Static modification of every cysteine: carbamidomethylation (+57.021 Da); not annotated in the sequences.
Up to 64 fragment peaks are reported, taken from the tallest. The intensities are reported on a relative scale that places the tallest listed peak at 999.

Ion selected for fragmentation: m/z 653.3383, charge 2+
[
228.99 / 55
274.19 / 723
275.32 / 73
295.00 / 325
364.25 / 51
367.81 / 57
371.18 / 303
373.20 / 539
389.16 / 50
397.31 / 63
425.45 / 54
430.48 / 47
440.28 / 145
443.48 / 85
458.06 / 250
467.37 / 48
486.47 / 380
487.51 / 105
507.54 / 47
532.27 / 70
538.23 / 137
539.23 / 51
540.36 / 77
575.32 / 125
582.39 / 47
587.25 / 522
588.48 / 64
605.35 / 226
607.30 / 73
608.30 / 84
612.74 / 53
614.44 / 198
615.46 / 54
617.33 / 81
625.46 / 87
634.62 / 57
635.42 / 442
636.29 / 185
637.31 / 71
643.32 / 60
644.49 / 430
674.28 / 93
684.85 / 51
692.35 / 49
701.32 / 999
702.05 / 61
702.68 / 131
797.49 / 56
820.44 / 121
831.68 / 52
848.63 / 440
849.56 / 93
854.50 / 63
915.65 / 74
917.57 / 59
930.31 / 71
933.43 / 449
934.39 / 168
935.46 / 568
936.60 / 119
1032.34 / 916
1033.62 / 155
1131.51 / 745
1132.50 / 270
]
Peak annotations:
| m/z | ion |
|---|---|
| 274.19 | y2+ |
| 371.18 | b4+ |
| 373.20 | y3+ |
| 440.28 | b5-H2O+ |
| 458.06 | b5+ |
| 486.47 | y4+ |
| 487.51 | y4+ isotope |
| 587.25 | b6-H2O+ |
| 605.35 | b6+ |
| 614.44 | y5+ |
| 615.46 | y5+ isotope |
| 644.49 | prec-H2O++ |
| 674.28 | b7-H2O+ |
| 692.35 | b7+ |
| 701.32 | y6+ |
| 820.44 | b8+ |
| 848.63 | y7+ |
| 849.56 | y7+ isotope |
| 917.57 | y8-H2O+ |
| 933.43 | b9+ |
| 934.39 | b9+ isotope |
| 935.46 | y8+ |
| 936.60 | y8+ isotope |
| 1032.34 | b10+ |
| 1131.51 | b11+ |
| 1132.50 | b11+ isotope |
Candidate peptides:
* (-17.03)-QAGMSFSQLVVR 0.99
Modifications: cyclisation to pyroglutamate on the N-terminus
Chemical formula: C57H92N16O17S
Error: +5.6 ppm
Explained intensity: 72%
Bond coverage: 8 of 11
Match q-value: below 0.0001
Source protein: D-alanine--D-alanine ligase B (ddlB, Q8X9Y6)
Position in protein: 289-300
Species: Escherichia coli
Neutral mass: 1304.662 Da

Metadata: The biological source of the sample is Escherichia coli. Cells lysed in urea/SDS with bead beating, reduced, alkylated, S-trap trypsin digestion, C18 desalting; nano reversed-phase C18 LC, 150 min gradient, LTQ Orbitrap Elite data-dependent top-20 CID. The sample: material: cells. Peptides were generated by digestion with trypsin. How were the spectra acquired? On LTQ Orbitrap Elite, using CID. Expect fragment mass errors of up to 0.5 m/z.